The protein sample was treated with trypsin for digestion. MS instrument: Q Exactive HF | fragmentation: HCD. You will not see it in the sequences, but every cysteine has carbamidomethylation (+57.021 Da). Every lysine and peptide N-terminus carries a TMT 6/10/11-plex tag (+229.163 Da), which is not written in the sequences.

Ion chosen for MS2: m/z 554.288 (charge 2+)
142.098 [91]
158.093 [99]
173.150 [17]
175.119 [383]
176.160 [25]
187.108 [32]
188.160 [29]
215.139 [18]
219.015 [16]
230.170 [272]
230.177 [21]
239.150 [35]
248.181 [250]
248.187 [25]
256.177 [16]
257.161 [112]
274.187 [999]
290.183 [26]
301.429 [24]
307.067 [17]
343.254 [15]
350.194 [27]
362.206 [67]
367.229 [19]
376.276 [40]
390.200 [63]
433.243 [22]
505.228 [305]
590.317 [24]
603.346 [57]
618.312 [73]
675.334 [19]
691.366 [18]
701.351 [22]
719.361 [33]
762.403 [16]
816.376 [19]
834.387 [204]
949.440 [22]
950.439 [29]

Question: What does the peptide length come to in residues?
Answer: Its length is 7 residues.

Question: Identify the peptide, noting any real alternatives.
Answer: CDLTDVR
P(correct): 0.99

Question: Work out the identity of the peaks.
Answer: y1-NH3+ = 158.093; y1+ = 175.119; LT internal = 215.139; intact tag = 230.170; y2-H2O+ = 256.177; y2-NH3+ = 257.161; y2+ = 274.187; a1+ = 362.206; b1+ = 390.200; b2+ = 505.228; a3+ = 590.317; y5+ = 603.346; b3+ = 618.312; a4+ = 691.366; b4-H2O+ = 701.351; b4+ = 719.361; b5-H2O+ = 816.376; b5+ = 834.387

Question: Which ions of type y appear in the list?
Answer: y1, y2 and y5.

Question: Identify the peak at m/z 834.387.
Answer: That's b5+ at m/z 834.387, in other words the first 5 residues (CDLTD), charge 1+.

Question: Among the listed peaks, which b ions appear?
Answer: b1, b2, b3, b4 and b5.

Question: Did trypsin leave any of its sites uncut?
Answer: None.